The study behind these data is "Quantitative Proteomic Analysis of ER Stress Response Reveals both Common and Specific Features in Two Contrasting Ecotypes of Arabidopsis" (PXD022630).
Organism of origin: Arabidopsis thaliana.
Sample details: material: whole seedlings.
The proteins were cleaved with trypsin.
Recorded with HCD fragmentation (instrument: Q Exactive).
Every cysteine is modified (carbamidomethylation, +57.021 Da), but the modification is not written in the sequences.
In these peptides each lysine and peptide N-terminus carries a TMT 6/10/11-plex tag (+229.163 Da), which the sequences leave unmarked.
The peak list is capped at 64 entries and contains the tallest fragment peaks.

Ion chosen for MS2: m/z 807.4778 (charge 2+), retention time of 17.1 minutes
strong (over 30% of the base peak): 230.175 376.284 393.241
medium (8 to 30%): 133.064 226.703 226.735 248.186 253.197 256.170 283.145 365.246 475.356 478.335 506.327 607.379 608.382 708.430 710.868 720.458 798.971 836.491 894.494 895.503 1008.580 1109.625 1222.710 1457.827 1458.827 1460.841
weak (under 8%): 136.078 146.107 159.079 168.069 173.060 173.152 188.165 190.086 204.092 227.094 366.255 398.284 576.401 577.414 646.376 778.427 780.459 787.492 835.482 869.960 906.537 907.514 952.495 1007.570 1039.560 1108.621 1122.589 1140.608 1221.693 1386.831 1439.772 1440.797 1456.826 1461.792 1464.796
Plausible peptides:
  YITTADGSTVK | 99%
Formula: C66[13C]8H122N14[15N]2O23
Precursor error: +20.6 ppm
Explained intensity: 48%
Bonds covered: 9 of 10
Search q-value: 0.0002
Order taken from the database: G7-S8
Interpreted peaks: 136.078 = imm Y; 230.175 = cleaved tag; 365.246 = a1; 366.255 = a1 M+1; 376.284 = y1; 393.241 = b1; 475.356 = y2; 478.335 = a2; 506.327 = b2; 576.401 = y3; 577.414 = y3 M+1; 607.379 = b3; 708.430 = b4; 720.458 = y5; 798.971 = precursor-NH3++; 835.482 = y6; 894.494 = b6; 906.537 = y7; 1007.570 = y8; 1108.621 = y9; 1221.693 = y10